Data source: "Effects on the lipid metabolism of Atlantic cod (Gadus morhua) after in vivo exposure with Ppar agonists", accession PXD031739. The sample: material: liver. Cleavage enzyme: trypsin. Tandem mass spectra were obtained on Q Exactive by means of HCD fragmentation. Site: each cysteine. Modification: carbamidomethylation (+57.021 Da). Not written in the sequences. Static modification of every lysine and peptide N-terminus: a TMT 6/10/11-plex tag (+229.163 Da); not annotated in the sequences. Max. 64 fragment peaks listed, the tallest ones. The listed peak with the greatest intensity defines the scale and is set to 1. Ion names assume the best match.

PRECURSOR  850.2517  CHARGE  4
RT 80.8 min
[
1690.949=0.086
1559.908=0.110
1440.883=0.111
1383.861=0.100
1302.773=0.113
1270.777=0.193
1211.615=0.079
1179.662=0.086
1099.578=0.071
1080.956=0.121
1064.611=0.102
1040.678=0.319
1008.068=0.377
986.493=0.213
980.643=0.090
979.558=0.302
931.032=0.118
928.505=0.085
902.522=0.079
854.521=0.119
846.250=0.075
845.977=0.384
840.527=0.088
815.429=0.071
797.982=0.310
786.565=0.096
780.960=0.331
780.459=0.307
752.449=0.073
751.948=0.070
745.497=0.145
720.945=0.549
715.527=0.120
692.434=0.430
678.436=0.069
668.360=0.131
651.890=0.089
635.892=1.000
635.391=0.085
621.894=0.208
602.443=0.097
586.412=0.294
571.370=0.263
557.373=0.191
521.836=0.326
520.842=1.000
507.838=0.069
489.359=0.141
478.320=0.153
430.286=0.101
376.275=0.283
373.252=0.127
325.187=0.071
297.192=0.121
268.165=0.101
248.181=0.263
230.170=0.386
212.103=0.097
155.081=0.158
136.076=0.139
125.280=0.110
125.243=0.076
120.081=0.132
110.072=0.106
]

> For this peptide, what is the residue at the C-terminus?
The residue is lysine (K).

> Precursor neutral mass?
The expression (m/z − 1.00728) × 4 evaluates to 3396.978 Da.

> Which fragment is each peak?
120.081 (imm F), 155.081 (int. GP), 212.103 (int. GPG), 230.170 (whole tag), 268.165 (int. LGP), 325.187 (int. LGPG), 373.252 (b3++), 376.275 (y1+), 478.320 (b5++), 489.359 (y2+), 520.842 (y7++), 521.836 (b6++), 571.370 (b7++), 586.412 (y3+), 635.892 (b8++), 651.890 (y9++), 692.434 (b9++), 720.945 (b10++), 745.497 (b3+), 751.948 (y11++), 752.449 (y11++ isotope), 780.459 (y12++), 780.960 (y12++ isotope), 797.982 (b12++), 845.977 (y13++), 854.521 (b13++), 902.522 (y14++), 931.032 (y15++), 979.558 (y16++), 1008.068 (y17++), 1040.678 (y7+), 1064.611 (y18++), 1179.662 (b19++), 1270.777 (b8+), 1302.773 (y9+), 1383.861 (b9+), 1440.883 (b10+), 1559.908 (y12+), 1690.949 (y13+)

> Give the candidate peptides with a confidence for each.
TGKPLSVELGPGIMGSIFDGIQRPLK (prob. 99%)